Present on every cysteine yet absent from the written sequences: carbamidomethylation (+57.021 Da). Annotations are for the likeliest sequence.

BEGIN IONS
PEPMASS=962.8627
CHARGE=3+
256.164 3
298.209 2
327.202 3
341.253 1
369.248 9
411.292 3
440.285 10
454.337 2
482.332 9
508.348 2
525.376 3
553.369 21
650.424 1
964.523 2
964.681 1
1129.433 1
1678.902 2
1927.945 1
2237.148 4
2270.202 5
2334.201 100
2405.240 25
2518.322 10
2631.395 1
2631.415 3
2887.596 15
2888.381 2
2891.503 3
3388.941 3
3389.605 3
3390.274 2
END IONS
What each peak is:
ion	m/z
b3	256.164
int. AII	298.209
a4	341.253
b4	369.248
a5	454.337
b5	482.332
a6	525.376
b6	553.369
b7	650.424
y14	1678.902
y19	2237.148
y20-CH4SO	2270.202
y20	2334.201
y21	2405.240
y22	2518.322
y23	2631.415
Matches: {"AAIILAPPSM[Oxidation]LNPEFRPSLPLPHFNK": 0.55}
Measured neutral mass: 2885.566 Da

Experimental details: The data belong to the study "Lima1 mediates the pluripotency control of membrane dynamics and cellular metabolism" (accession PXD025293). This sample is of Mus musculus origin. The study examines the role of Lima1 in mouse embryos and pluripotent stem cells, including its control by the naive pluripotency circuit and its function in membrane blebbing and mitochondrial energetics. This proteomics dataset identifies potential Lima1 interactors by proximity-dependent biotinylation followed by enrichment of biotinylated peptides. Sample conditions: treatment: proximity-dependent biotinylation of Lima1 interactors; extract: anti-biotin antibody enrichment of biotinylated peptides. The digestion used trypsin. Measurements were performed with timsTOF Pro as the instrument. Note that fragments of known charge are reported as if singly charged.